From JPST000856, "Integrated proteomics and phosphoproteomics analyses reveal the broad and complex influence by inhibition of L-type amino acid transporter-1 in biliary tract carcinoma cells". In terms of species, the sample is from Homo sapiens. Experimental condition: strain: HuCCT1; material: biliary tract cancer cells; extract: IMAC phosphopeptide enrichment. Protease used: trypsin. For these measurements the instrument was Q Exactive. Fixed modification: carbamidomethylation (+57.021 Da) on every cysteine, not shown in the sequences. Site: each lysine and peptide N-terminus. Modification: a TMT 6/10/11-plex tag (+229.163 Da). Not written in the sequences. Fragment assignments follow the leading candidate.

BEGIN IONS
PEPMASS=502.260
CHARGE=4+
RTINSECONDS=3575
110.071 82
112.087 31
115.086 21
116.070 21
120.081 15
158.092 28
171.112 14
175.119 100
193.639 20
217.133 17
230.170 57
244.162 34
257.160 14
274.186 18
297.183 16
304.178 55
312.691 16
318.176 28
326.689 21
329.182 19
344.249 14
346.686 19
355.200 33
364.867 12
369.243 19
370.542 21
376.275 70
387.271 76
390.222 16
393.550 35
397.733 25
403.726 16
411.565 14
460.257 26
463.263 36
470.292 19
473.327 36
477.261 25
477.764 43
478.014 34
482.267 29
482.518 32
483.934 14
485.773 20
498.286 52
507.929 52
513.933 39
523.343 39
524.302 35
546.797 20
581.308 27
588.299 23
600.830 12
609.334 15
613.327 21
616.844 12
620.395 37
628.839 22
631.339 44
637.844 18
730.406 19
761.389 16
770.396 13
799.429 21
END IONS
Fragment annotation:
mz,ion
110.071,imm H
112.087,imm R-17
120.081,imm F
158.092,y1-17
175.119,y1
193.639,b1(2+)
230.170,intact tag
257.160,y2-17
274.186,y2
304.178,FR internal
318.176,b3-17(2+)
326.689,b3(2+)
346.686,b4-17(2+)
355.200,b4(2+)
370.542,b7(3+)
387.271,y3
403.726,b5(2+)
477.261,b6(2+)
477.764,p-98(4+)
478.014,p-98(4+) iso1
498.286,b2-17
546.797,b7-17(2+)
613.327,y5-18
628.839,y11-98(2+)
631.339,y5
730.406,y6
761.389,b11-98(2+)
799.429,y7-98
First choice: REHGPFRS[+79.9663]VEDLVR 99%
Modifications: phosphorylation on S8
Elemental formula: C81[13C]4H138N26[15N]O27P
Theoretical neutral mass: 2005.0098 Da
Backbone bonds with an ion: 11 of 13
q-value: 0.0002
Protein's organism: Homo sapiens
Neutral mass: 2005.011 Da
Residues whose order the peaks leave open: E2-H3, E10-D11